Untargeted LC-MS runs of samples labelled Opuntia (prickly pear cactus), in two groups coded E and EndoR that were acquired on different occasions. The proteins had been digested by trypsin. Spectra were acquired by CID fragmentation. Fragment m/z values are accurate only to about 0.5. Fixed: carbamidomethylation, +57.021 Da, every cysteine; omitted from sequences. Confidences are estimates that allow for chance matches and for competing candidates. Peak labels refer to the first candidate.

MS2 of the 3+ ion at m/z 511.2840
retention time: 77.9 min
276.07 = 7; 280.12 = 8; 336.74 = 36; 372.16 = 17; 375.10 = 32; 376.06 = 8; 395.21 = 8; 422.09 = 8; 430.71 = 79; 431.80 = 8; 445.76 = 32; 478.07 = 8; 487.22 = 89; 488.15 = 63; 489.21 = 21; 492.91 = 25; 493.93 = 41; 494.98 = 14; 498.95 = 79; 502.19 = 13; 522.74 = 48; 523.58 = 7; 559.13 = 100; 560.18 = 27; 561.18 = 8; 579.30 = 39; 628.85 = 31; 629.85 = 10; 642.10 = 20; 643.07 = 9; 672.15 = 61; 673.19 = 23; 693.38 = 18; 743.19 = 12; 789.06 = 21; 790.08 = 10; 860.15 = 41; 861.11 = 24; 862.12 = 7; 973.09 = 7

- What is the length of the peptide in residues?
  15 residues.

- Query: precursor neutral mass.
  Neutral mass = 3 × (m/z − 1.00728) = 1530.830 Da.

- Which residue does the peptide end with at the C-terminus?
  K (lysine).

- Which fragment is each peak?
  {"y2": 276.07, "y5(2+)": 280.12, "y6(2+)": 336.74, "y7(2+)": 372.16, "y3": 375.10, "y3 13C": 376.06, "b8(2+)": 395.21, "b9(2+)": 430.71, "y8(2+)": 445.76, "b10-H2O(2+)": 478.07, "b10(2+)": 487.22, "b11(2+)": 522.74, "y5": 559.13, "y5 13C": 560.18, "b12(2+)": 579.30, "b13(2+)": 628.85, "b7": 642.10, "b7 13C": 643.07, "y6": 672.15, "y6 13C": 673.19, "b14(2+)": 693.38, "y7": 743.19, "b8": 789.06, "b8 13C": 790.08, "b9": 860.15, "b9 13C": 861.11, "b10": 973.09}

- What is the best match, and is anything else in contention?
  GPGTSLEFALAIVEK [near certain, 99%]

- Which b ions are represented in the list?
  b7, b8, b9, b10, b11, b12, b13 and b14.